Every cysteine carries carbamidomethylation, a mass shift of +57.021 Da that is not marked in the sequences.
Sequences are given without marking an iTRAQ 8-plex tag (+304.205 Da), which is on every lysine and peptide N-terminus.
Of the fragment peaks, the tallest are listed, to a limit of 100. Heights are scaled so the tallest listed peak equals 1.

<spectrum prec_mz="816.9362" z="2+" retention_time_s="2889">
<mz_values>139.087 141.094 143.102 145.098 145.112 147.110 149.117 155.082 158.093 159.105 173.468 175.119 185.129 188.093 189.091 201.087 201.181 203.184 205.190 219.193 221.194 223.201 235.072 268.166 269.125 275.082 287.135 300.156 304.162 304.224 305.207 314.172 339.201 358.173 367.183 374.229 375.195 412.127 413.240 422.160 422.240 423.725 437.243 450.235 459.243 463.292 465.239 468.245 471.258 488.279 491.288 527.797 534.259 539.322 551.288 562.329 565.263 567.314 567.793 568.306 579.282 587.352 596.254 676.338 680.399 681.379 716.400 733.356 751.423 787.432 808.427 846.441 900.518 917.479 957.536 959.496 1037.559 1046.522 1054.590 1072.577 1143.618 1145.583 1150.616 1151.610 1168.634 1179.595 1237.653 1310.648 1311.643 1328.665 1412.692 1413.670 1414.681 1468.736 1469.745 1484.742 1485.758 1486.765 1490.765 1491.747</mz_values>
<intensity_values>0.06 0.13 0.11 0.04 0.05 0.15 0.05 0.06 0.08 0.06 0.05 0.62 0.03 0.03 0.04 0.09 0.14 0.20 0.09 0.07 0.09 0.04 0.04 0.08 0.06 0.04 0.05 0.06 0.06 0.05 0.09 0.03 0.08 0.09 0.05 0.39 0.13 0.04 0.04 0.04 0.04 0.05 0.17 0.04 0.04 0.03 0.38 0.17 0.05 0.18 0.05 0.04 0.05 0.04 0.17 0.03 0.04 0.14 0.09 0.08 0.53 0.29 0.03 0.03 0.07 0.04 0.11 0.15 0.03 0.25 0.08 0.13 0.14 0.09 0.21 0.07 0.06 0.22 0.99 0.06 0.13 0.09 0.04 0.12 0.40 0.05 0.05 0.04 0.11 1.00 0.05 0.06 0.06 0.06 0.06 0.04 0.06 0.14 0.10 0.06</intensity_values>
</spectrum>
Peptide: CNPGLAEVIAER
Probability: 0.99
Could also be: none found
Mass error: -1.8 ppm; Intensity explained: 57%; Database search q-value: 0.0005; Neutral mass: 1631.858 Da; Order not shown by the fragments: none
Fragment assignments: 155.08 is internal PG, 158.09 is y1-NH3, 175.12 is y1, 185.13 is internal LA, 201.09 is internal AE, 268.17 is internal PGL, 269.13 is internal NPG, 287.14 is y2-NH3, 300.16 is internal AEV, 304.16 is y2, 314.17 is internal LAE, 339.20 is internal PGLA, 358.17 is y3-NH3, 375.20 is y3, 413.24 is internal LAEV, 437.24 is a1, 465.24 is b1, 468.25 is internal PGLAE, 471.26 is y4-NH3, 488.28 is y4, 527.80 is y10(2+), 551.29 is a2, 567.31 is internal PGLAEV, 579.28 is b2, 587.35 is y5, 676.34 is b3, 716.40 is y6, 733.36 is b4, 787.43 is y7, 808.43 is prec-NH3(2+), 846.44 is b5, 900.52 is y8, 917.48 is b6, 957.54 is y9, 1037.56 is y10-NH3, 1046.52 is b7, 1054.59 is y10, 1145.58 is b8, 1150.62 is y11-H2O, 1151.61 is y11-NH3, 1168.63 is y11

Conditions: The sample originates from Sus scrofa domesticus. Experimental condition: run type: fraction series; strain: Duroc x Landrace x Large White crossbred; material: longissimus dorsi skeletal muscle; multiplexed diets: control (1.31% lysine), lysine deficiency (0.83% lysine), lysine rescue, pooled reference; fraction: 12. Digestion enzyme: trypsin. Measured on Orbitrap Fusion (HCD).